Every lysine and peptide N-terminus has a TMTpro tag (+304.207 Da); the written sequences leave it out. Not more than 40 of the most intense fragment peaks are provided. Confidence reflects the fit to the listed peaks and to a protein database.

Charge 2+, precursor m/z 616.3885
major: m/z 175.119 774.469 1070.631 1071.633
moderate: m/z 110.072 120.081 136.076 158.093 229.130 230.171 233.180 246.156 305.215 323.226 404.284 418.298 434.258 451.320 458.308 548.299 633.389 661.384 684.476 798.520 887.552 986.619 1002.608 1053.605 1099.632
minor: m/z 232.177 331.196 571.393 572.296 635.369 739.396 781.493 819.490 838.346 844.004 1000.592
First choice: ENLLLVAR (prob. 0.99)
Mods: only the fixed ones
Theoretical neutral mass: 1230.7621 Da
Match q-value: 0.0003
Source protein: Dynein axonemal heavy chain 2 (Dnah2, P0C6F1)
Location: 708-715
Species: Mus musculus
Matched peaks: 158.093 is y1-NH3+, 175.119 is y1+, 229.130 is y2-NH3+, 246.156 is y2+, 305.215 is cleaved tag, 434.258 is b1+, 458.308 is y4+, 548.299 is b2+, 571.393 is y5+, 633.389 is a3+, 661.384 is b3+, 684.476 is y6+, 774.469 is b4+, 781.493 is y7-NH3+, 798.520 is y7+, 887.552 is b5+, 986.619 is b6+

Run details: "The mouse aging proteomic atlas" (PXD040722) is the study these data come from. Sample species: Mus musculus. Sample details: strain: C57BL/6J; genotype: wild type; mixed in run: ages 6, 15, 24 and 30 months. Protease for the digest: trypsin. Spectra from Orbitrap Fusion Lumos.